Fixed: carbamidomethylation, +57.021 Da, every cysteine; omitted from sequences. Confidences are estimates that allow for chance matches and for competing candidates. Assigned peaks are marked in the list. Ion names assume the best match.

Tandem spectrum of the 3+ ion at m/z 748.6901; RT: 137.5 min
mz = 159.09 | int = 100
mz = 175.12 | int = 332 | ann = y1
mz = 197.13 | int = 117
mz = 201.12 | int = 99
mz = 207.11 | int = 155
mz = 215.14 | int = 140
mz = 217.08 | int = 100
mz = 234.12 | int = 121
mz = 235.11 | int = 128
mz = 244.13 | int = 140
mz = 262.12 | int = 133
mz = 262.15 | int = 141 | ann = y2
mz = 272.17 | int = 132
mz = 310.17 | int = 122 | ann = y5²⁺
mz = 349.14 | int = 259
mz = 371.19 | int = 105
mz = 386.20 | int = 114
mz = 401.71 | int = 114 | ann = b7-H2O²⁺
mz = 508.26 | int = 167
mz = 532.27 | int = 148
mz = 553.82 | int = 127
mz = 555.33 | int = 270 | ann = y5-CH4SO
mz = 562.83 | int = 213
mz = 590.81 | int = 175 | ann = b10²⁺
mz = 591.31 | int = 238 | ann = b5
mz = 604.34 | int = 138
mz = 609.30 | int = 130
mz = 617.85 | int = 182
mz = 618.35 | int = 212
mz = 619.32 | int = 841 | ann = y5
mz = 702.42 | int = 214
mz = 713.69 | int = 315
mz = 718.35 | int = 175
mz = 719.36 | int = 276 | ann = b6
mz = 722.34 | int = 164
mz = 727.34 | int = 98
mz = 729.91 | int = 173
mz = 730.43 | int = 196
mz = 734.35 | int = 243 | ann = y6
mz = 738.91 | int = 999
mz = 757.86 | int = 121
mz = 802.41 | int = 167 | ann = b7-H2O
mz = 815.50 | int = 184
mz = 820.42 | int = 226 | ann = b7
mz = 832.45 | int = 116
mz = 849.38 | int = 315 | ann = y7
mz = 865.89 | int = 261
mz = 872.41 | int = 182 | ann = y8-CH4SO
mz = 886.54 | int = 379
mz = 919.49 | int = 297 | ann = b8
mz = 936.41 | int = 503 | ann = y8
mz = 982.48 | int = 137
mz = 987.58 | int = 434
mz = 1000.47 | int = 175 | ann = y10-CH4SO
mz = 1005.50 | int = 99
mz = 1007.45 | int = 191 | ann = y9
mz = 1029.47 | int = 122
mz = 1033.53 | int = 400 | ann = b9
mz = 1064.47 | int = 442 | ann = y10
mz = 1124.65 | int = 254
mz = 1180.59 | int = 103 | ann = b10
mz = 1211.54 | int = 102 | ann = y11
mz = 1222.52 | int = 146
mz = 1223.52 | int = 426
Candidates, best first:
* KAYLDQTVNFGASDDPM(ox)ISR	very high, 99%
Modified residues: oxidation on M17
Chemical formula: C96H150N26O34S
Theoretical neutral mass: 2243.0528 Da
Precursor mass error: -1.9 ppm
Intensity explained: 42%
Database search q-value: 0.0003
Observed mass: 2243.048 Da

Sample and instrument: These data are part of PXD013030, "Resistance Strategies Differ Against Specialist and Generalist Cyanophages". Sample details: organism: Synechococcus; treatment: cyanophage infection. The peptides come from proteins digested with trypsin. Instrument used: Q Exactive. Fragmentation used: HCD.